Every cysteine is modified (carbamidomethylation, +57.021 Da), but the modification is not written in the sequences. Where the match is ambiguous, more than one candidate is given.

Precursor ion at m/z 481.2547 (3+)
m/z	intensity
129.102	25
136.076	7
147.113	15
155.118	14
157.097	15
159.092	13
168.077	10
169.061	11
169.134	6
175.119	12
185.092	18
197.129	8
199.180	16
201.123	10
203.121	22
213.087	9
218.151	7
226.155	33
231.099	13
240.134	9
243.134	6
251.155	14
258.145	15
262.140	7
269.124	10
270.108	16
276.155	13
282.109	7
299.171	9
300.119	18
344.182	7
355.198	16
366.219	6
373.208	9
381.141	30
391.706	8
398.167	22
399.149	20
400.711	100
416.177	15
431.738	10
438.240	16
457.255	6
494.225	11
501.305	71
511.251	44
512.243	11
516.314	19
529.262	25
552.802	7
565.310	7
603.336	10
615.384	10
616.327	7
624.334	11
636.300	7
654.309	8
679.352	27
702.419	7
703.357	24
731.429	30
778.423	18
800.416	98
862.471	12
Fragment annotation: 129.102 [y1-H2O], 147.113 [y1], 157.097 [internal PS-CO], 168.077 [b2-H2O], 169.061 [b2-NH3], 185.092 [internal PS], 213.087 [internal DP], 226.155 [internal PK], 231.099 [internal TE], 243.134 [internal EL], 251.155 [y4(2+)], 258.145 [y2-H2O], 269.124 [b3-H2O], 270.108 [b3-NH3], 276.155 [y2], 282.109 [internal PSD-H2O], 300.119 [internal PSD], 344.182 [internal TEL], 355.198 [internal PKE], 391.706 [y7-H2O(2+)], 398.167 [b4-H2O], 399.149 [b4-NH3], 400.711 [y7(2+)], 416.177 [b4], 457.255 [y8(2+)], 501.305 [y4], 511.251 [b5-H2O], 529.262 [b5], 616.327 [y5], 624.334 [b6-H2O], 654.309 [internal PSDPKE], 703.357 [y6], 800.416 [y7]
Top candidate: QGTELIPSDPKEK (very strong)
Modified residues: none | Elemental formula: C62H104N16O23 | Calculated monoisotopic mass: 1440.7460 Da | Mass error: -2.6 ppm | Intensity explained: 65% | Taxon: Mytilus galloprovincialis | Residues the ladder does not order: Q1-E4, P10-K11

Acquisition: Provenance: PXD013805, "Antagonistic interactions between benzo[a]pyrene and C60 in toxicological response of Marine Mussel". The specimen is from Mytilus galloprovincialis. Sample conditions: material: digestive gland. The peptides come from proteins digested with trypsin. These spectra were measured on LTQ Orbitrap Velos.